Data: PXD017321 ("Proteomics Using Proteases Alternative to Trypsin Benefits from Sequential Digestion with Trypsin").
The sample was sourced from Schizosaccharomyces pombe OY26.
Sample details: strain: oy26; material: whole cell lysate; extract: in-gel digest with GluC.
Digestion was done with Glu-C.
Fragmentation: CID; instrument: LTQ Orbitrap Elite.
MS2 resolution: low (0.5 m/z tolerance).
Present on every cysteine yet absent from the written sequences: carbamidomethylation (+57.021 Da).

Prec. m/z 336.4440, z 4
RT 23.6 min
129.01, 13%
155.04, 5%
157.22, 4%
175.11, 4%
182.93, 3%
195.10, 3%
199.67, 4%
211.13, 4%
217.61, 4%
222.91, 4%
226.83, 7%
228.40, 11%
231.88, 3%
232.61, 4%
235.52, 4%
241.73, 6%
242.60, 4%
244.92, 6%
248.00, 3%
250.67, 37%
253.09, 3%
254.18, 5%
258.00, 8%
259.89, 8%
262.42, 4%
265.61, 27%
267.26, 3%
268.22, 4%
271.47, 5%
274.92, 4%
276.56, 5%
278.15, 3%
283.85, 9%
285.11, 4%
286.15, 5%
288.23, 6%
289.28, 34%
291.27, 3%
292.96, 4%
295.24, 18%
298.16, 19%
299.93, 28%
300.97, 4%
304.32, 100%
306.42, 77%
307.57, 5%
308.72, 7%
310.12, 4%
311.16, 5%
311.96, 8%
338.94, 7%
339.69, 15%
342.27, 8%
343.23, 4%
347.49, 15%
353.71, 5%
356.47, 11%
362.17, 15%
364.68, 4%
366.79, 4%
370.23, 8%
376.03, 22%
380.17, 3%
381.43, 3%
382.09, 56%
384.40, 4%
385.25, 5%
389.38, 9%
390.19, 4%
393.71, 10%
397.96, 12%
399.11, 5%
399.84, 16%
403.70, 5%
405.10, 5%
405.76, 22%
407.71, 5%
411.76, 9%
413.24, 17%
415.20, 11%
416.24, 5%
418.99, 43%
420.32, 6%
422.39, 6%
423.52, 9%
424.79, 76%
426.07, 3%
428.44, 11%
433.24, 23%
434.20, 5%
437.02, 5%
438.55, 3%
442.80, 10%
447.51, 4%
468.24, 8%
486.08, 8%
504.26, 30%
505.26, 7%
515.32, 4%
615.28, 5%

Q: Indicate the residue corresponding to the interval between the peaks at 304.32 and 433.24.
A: The spacing of 128.92 matches glutamate (E), whose residue mass is 129.04.

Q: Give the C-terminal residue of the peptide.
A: The residue is glutamate (E).

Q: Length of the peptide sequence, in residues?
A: It has 11 residues.

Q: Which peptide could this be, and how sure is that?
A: AKRQKVQAERE
Conf.: almost certain, 99%

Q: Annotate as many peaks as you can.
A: 304.32 y2, 433.24 y3, 504.26 y4, 382.09 y9 3+, 424.79 y10 3+, 347.49 b6-H2O 2+ or b9 3+, 356.47 b6 2+ or b3, 434.20 y3 isotope, 505.26 y4 isotope

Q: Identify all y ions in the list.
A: y2, y3, y4, y9 and y10.